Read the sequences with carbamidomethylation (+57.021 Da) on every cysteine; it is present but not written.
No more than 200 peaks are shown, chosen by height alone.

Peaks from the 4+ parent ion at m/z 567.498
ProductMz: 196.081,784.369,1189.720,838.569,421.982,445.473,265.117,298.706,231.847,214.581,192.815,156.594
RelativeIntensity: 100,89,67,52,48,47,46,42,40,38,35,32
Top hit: TYFSCTSAHTSTGDGTAM[Oxidation]VTR (uncertain, 60%); something else (uncertain, 40%)
What each peak is:
b2 265.117

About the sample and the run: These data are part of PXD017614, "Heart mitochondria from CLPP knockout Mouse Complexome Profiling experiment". The sample was obtained from Mus musculus. Recorded for this sample: material: heart mitochondria; extract: digitonin, BN-PAGE gel slices. The proteins had been digested by trypsin. Data acquired on Q Exactive. Charge deconvolution was applied to those fragments whose charge was readable.